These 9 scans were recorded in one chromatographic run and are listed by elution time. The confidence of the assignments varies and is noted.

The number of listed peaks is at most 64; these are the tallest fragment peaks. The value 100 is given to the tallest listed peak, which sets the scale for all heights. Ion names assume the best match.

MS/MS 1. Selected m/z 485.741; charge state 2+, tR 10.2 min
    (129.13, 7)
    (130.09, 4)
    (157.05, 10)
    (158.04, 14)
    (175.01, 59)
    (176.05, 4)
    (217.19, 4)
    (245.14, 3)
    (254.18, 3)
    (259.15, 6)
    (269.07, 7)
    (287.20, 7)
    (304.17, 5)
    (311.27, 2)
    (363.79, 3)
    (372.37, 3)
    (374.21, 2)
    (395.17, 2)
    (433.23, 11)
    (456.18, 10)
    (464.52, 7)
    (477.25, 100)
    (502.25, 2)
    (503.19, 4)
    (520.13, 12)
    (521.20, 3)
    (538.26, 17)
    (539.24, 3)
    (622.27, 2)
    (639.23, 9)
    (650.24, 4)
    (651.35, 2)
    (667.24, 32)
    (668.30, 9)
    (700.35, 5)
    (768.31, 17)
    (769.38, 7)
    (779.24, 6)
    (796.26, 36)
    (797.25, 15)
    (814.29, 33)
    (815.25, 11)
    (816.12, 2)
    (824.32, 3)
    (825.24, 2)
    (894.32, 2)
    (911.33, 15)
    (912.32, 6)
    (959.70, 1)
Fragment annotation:
  129.13 a1
  157.05 y1-H2O
  158.04 y1-NH3
  175.01 y1
  433.23 b3
  502.25 b4-H2O
  503.19 b4-NH3
  520.13 b4
  538.26 y4
  539.24 y4 M+1
  639.23 a5
  667.24 y5
  668.30 y5 M+1
  768.31 a6
  779.24 b6-NH3
  796.26 b6
  814.29 y6
  815.25 y6 M+1
Peptide: RFESFER [99%]

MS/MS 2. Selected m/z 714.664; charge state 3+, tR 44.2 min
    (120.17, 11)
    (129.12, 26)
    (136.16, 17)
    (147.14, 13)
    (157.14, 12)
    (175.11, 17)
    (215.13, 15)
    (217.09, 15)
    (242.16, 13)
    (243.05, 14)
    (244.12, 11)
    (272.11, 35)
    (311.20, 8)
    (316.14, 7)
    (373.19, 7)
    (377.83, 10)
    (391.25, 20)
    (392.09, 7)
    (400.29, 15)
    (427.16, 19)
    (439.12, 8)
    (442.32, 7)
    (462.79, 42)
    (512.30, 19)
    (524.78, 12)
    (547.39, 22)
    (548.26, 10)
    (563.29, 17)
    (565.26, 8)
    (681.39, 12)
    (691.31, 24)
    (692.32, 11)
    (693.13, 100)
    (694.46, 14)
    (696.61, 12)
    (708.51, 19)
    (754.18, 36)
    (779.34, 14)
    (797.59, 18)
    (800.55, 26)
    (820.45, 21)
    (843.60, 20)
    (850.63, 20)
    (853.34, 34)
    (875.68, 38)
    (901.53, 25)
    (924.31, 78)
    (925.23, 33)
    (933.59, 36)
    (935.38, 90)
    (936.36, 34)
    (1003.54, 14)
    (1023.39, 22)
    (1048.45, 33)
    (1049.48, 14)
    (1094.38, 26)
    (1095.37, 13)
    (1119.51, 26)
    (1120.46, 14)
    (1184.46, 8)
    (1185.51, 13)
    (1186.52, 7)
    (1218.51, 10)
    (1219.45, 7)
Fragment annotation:
  136.16 imm Y
  157.14 y1-H2O
  175.11 y1
  272.11 y2
  311.20 b6-H2O^2
  377.83 b7^2
  400.29 y3
  427.16 b8^2
  439.12 b4
  462.79 b9^2
  512.30 b10^2
  524.78 y8^2
  563.29 y4
  691.31 y5
  692.32 y5 M+1
  754.18 b7
  820.45 y6
  853.34 b8
  924.31 b9
  925.23 b9 M+1
  935.38 y7
  936.36 y7 M+1
  1023.39 b10
  1048.45 y8
  1049.48 y8 M+1
  1094.38 b11
  1095.37 b11 M+1
  1119.51 y9
  1120.46 y9 M+1
  1218.51 y10
  1219.45 y10 M+1
Peptide: HDGEAEDVAVALN[+0.9840]EQYQPR [95%]

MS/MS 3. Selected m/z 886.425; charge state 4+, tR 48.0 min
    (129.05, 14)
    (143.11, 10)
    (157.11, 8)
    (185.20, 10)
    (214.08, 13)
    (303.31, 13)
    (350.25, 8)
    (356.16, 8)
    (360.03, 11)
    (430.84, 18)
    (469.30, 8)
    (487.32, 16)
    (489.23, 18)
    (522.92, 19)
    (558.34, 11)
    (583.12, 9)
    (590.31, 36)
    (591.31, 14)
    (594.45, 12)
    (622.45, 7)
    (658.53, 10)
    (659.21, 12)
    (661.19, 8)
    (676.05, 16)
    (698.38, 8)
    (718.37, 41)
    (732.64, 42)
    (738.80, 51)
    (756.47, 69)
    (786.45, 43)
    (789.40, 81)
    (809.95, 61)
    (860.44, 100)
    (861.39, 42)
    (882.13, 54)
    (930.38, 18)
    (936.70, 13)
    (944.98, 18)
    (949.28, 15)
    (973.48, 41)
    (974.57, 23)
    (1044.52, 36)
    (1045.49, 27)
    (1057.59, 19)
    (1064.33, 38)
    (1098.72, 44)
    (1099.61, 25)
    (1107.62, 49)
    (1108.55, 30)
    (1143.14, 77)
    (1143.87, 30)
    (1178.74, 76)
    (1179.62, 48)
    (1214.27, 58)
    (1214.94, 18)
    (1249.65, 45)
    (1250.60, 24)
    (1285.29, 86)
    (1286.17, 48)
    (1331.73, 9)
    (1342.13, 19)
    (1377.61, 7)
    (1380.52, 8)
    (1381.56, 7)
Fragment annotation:
  129.05 y1-H2O
  303.31 y2
  430.84 y8^2
  487.32 y9^2
  489.23 y4
  522.92 y10^2
  558.34 y11^2
  590.31 y5
  591.31 y5 M+1
  676.05 y20^3
  718.37 y6
  738.80 b19^3
  789.40 y7
  809.95 b22^3
  860.44 y8
  861.39 y8 M+1
  944.98 y19^2
  949.28 b16^2
  973.48 y9
  974.57 y9 M+1
  1044.52 y10
  1045.49 y10 M+1
  1064.33 b18^2
  1107.62 b19^2
  1143.14 b20^2
  1178.74 b21^2
  1214.27 b22^2
  1249.65 b23^2
  1285.29 b24^2
  1377.61 b26^2
Peptide: MEAERLAQMQQLSHQDDDSAAAAALAAQTGERK at M+1 [90%] or MEAERLAQ[+0.9840]MQQLSHQDDDSAAAAALAAQTGERK [5%]

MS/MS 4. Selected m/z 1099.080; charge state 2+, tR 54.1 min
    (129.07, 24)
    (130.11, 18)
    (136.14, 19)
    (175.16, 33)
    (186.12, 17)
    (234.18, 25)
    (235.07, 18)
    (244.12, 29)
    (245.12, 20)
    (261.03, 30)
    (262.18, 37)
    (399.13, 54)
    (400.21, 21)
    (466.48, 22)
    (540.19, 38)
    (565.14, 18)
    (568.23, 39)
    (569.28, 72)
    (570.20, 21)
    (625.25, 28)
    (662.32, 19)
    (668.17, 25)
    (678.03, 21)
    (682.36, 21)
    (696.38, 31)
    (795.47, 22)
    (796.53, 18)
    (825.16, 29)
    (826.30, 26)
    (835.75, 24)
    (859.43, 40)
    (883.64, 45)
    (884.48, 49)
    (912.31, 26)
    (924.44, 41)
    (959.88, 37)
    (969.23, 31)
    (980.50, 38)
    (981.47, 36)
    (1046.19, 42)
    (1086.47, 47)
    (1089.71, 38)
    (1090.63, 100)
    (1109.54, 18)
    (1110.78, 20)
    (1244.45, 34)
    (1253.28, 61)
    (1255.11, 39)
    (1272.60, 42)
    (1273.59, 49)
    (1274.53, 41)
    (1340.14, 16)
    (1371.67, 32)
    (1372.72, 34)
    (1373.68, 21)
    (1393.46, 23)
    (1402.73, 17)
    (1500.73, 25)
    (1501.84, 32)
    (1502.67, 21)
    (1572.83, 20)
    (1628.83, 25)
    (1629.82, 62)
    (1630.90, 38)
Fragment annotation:
  136.14 imm Y
  175.16 y1
  244.12 y2-H2O or b2-NH3
  261.03 b2
  262.18 y2
  399.13 y3
  568.23 b5
  569.28 y5
  570.20 y5 M+1
  625.25 b6
  682.36 y6
  696.38 b7
  795.47 y7
  883.64 y16^2
  924.44 b9
  980.50 y9
  1089.71 precursor-H2O^2
  1109.54 y10
  1272.60 y11
  1273.59 b12
  1274.53 b12 M+1
  1371.67 y12
  1372.72 y12 M+1
  1500.73 y13
  1628.83 y15
Peptide: LFLGHGAEVYEGQIIGIHSR at M+1 [80%] or LFLGHGAEVYEGQ[+0.9840]IIGIHSR [5%]

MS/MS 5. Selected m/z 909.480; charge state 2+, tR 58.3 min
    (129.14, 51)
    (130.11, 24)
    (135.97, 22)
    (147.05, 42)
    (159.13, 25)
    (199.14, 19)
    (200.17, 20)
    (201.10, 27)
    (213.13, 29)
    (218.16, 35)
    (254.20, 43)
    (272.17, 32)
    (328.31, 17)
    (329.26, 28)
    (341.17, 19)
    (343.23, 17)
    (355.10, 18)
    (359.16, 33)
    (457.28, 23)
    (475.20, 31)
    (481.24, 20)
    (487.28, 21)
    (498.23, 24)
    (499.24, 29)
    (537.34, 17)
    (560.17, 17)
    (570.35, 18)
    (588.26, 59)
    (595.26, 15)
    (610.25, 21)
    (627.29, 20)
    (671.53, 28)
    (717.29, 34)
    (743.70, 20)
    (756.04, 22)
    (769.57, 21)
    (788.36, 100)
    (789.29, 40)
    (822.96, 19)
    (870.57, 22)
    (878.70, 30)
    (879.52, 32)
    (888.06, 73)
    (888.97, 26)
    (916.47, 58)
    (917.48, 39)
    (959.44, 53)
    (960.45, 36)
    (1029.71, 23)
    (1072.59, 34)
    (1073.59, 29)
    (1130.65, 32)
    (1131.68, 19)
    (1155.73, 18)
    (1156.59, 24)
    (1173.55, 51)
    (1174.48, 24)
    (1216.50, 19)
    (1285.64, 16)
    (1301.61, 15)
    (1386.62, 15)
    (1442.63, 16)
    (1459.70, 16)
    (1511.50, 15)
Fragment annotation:
  129.14 y1-H2O
  147.05 y1
  159.13 b2
  200.17 y2-H2O
  201.10 y2-NH3
  218.16 y2
  272.17 b3
  341.17 b4-H2O
  359.16 b4
  457.28 y4-H2O
  475.20 y4
  499.24 b6-H2O
  570.35 y5-H2O
  588.26 y5
  627.29 b7-H2O
  717.29 y6
  788.36 y7
  789.29 y7 M+1
  959.44 y8
  960.45 y8 M+1
  1072.59 y9
  1073.59 y9 M+1
  1156.59 y10-NH3
  1173.55 y10
  1174.48 y10 M+1
  1301.61 y11
  1442.63 y13-NH3
  1459.70 y13
Peptide: ASLSGTQTIK[+43.0058]AELEQAK [85%]

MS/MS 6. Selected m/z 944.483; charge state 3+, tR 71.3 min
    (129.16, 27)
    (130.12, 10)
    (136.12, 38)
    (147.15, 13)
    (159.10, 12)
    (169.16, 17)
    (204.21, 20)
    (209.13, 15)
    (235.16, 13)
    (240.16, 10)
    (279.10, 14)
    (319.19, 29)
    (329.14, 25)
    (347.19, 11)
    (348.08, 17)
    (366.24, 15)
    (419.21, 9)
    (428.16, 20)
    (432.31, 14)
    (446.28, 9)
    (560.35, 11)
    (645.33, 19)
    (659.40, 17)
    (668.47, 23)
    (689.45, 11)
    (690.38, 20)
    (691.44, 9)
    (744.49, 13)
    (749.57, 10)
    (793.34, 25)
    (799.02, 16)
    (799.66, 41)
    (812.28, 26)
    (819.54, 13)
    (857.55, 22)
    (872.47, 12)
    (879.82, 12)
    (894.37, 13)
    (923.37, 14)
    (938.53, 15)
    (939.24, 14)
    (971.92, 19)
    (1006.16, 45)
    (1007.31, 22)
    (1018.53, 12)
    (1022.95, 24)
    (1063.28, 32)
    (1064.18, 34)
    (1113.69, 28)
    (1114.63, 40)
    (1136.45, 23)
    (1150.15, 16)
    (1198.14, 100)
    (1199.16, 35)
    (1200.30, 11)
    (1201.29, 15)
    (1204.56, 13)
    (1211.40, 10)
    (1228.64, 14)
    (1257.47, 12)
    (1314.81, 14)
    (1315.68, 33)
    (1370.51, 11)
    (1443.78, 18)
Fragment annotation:
  129.16 a1 or y1-H2O
  136.12 imm Y
  147.15 y1
  159.10 imm W
  204.21 y2
  319.19 y3
  432.31 y4
  668.47 b11^2
  689.45 y7
  793.34 b6
  894.37 b7
  938.53 precursor-H2O^3
  971.92 b16^2
  1018.53 y10
  1022.95 b17^2
  1063.28 b18-H2O^2
  1113.69 b19-H2O^2
  1136.45 b9
  1204.56 y12
  1257.47 b22^2
  1314.81 b23^2
Peptide: RHEAWITLEKAYEDAETVTGVIN[+0.9840]GK [98%]

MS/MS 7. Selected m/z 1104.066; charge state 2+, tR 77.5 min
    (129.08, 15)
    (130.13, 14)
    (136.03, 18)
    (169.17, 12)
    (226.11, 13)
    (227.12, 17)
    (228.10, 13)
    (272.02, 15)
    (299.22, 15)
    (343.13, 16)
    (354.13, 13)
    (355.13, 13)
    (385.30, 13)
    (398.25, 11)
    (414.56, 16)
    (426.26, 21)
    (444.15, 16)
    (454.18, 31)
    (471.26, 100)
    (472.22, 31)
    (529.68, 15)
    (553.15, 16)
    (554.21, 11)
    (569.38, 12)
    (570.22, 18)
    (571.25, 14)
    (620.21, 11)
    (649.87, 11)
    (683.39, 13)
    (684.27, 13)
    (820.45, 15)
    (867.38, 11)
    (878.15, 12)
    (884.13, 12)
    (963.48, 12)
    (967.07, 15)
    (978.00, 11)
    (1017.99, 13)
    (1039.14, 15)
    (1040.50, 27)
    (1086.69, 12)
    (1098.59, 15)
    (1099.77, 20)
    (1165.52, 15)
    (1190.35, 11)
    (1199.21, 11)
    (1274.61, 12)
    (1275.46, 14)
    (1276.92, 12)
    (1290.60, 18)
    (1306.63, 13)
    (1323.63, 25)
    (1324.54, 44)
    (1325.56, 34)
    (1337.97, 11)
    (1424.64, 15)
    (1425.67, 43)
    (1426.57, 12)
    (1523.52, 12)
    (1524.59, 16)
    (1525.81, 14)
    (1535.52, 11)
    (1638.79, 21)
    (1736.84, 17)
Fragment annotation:
  129.08 y1-H2O
  136.03 imm Y
  299.22 y3-H2O
  355.13 b4-H2O
  444.15 a5
  454.18 b5-H2O
  471.26 y5
  553.15 b6-H2O
  570.22 y6
  571.25 b6
  820.45 y8
  867.38 b9-NH3
  963.48 b10-H2O
  1306.63 y12-NH3
  1323.63 y12
  1424.64 y13
  1736.84 b16
Peptide: Q[+0.9840]ADGVVIVTPEYNYSVPGGLK [90%]

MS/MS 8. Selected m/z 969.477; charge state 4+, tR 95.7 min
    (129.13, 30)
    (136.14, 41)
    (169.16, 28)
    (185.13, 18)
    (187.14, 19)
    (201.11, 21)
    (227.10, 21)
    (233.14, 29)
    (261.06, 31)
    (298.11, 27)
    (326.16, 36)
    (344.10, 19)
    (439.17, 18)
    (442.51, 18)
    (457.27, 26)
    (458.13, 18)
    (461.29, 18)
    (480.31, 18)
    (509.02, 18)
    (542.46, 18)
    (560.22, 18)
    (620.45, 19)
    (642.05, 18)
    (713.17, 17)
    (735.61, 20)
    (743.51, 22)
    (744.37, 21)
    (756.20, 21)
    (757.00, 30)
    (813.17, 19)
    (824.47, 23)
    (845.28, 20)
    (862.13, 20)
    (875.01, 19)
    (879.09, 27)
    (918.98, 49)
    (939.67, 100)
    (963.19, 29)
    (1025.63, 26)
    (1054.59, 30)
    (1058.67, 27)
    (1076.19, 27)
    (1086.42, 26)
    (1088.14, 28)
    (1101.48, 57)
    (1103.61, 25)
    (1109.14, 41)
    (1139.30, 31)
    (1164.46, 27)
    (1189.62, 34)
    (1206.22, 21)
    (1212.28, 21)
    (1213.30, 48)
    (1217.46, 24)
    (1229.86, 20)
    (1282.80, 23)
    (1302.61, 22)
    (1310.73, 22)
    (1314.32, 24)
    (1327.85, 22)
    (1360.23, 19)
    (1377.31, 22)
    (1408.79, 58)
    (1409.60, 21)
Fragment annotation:
  129.13 y1-H2O
  233.14 a2
  261.06 b2
  461.29 b4
  560.22 y5
  757.00 y14^2
  845.28 b8-NH3
  1054.59 y19^2
  1058.67 b10
  1139.30 y21^2 or y32^3
Peptide: FLAETDQGPVPVEITAVEDDHVVVDGNHM[+15.9949]LAGQN[+0.9840]LK [50%] or FLAETDQGPVPVEITAVEDDHVVVDGNHM[+15.9949]LAGQ[+0.9840]NLK [30%]

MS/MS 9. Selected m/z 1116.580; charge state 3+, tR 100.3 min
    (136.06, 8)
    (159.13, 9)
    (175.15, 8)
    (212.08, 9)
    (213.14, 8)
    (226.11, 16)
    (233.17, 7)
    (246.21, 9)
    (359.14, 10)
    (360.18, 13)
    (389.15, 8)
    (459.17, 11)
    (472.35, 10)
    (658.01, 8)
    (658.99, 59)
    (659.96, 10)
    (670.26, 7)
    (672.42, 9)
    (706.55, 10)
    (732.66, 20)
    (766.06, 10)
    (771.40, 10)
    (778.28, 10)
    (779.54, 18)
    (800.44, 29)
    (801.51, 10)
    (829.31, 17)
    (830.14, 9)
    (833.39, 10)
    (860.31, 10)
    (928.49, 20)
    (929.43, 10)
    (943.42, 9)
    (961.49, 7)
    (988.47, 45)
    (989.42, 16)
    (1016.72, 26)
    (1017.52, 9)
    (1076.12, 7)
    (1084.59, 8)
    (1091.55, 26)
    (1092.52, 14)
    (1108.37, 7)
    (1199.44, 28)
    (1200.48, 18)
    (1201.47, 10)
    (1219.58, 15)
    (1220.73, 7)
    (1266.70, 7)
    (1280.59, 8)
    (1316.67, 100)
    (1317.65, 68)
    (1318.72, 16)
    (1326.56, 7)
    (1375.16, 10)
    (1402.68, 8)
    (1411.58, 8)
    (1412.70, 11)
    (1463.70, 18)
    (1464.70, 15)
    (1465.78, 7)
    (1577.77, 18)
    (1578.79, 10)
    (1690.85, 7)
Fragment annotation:
  136.06 imm Y
  175.15 y1
  246.21 y2
  359.14 y3
  472.35 y4
  658.99 y12^2
  672.42 y6
  706.55 b12^2
  800.44 y8
  801.51 y8 M+1
  829.31 b14^2
  860.31 b7
  928.49 y9
  929.43 y9 M+1
  943.42 b16^2
  988.47 b8
  989.42 b8 M+1
  1016.72 b17^2
  1091.55 y10
  1092.52 y10 M+1
  1199.44 b10
  1200.48 b10 M+1
  1219.58 y11
  1220.73 y11 M+1
  1316.67 y12
  1317.65 y12 M+1
  1411.58 b12
  1463.70 y13
  1464.70 y13 M+1
  1577.77 y14
  1578.79 y14 M+1
  1690.85 y15
Peptide: [+42.0106]-FLDEKGQQPNPDFVLNFPQYQGASILLAR [55%] or FLDEK[+42.0106]GQQPNPDFVLNFPQYQGASILLAR [15%]

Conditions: Digestion: trypsin. How were the spectra acquired? On Orbitrap Fusion, using HCD. Fragment tolerance: 0.5 m/z.